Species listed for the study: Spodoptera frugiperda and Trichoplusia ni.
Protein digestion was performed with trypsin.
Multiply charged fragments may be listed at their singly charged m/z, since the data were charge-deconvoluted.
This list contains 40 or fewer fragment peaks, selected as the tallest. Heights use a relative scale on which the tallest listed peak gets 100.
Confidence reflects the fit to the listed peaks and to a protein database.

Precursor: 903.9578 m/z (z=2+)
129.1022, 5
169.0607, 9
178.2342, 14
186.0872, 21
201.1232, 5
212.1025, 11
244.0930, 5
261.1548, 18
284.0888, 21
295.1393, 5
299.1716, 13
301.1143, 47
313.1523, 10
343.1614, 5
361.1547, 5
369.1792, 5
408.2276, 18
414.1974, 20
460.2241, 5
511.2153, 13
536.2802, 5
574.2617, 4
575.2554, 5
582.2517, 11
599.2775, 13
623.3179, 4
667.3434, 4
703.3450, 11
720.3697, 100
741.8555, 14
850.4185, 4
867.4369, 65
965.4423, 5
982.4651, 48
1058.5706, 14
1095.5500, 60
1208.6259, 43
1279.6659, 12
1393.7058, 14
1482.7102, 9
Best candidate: GQDLNALLDFPSQFNK
Chance of being right: 99%
Calculated mass: 1805.8948 Da
Backbone bonds with an ion: 13 of 15
Peptide ends: one end was not made by the enzyme
Peak labels:
129.1022, 5 y1-H2O
169.0607, 9 b2-NH3
178.2342, 14 n/a
186.0872, 21 b2
201.1232, 5 n/a
212.1025, 11 n/a
244.0930, 5 int QD
261.1548, 18 y2
284.0888, 21 b3-NH3
295.1393, 5 int PSQ-H2O
299.1716, 13 int LNA
301.1143, 47 b3
313.1523, 10 int PSQ
343.1614, 5 int DLN
361.1547, 5 n/a
369.1792, 5 n/a
408.2276, 18 y3
414.1974, 20 b4
460.2241, 5 n/a
511.2153, 13 b5-NH3
536.2802, 5 y4
574.2617, 4 int PSQFN
575.2554, 5 n/a
582.2517, 11 b6-NH3
599.2775, 13 b6
623.3179, 4 y5
667.3434, 4 n/a
703.3450, 11 y6-NH3
720.3697, 100 y6
741.8555, 14 n/a
850.4185, 4 y7-NH3
867.4369, 65 y7
965.4423, 5 y8-NH3
982.4651, 48 y8
1058.5706, 14 n/a
1095.5500, 60 y9
1208.6259, 43 y10
1279.6659, 12 y11
1393.7058, 14 y12
1482.7102, 9 n/a